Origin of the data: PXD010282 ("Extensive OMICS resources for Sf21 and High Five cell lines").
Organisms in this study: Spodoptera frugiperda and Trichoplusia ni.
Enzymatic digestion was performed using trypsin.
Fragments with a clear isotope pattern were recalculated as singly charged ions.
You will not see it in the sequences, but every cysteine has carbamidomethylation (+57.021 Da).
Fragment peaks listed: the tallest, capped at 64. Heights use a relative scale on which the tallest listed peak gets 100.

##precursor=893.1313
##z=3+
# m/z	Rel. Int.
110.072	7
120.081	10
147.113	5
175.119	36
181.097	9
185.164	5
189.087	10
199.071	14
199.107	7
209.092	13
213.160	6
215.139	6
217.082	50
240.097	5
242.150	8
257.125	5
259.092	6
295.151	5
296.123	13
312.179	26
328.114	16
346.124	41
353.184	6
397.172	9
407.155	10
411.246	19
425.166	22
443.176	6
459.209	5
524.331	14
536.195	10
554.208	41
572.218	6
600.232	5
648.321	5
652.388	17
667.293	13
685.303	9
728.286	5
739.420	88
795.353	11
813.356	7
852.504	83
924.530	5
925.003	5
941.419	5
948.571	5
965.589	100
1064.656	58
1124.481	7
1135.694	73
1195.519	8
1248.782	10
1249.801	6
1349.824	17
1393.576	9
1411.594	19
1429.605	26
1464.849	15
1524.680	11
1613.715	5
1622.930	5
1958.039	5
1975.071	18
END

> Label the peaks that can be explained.
- 175.12: y1 +R
- 312.18: y2 +H
- 411.25: y3 +V
- 524.33: y4 +L
- 652.39: y5 +Q
- 739.42: y6 +S
- 852.50: y7 +L
- 965.59: y8 +L
- 1064.66: y9 +V
- 1135.69: y10 +A
- 1248.78: y11 +L
- 1349.82: y12 +T
- 1464.85: y13 +D
- 1622.93: y15 +SA
- 443.18: b4
- 572.22: b5 +E
- 685.30: b6 +L
- 813.36: b7 +Q
- 941.42: b8 +Q
- 1429.61: b13
- 1613.72: b15 +LA
- 295.15: y2-NH3
- 1975.07: y18-H2O
- 209.09: b2-H2O
- 296.12: b3-H2O
- 425.17: b4-H2O
- 554.21: b5-H2O
- 667.29: b6-H2O
- 795.35: b7-H2O
- 1124.48: b10-H2O
- 1195.52: b11-H2O
- 1411.59: b13-H2O
- 1524.68: b14-H2O
- 199.11: a2
- 185.16: int VL-CO
- 189.09: int SE-CO
- 199.07: int SE-H2O
- 213.16: int VL
- 215.14: int TL
- 217.08: int SE
- 242.15: int LQ
- 257.13: int QQ
- 259.09: int EE
- 328.11: int SEE-H2O
- 346.12: int SEE
- 459.21: int SEEL
- 110.07: Imm-H

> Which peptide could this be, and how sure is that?
- EPSEELQQNSADTLAVLLSQLVHR (prob. 99%)

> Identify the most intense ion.
That's y8 at m/z 965.589, in other words the last 8 residues (LLSQLVHR), charge 1+.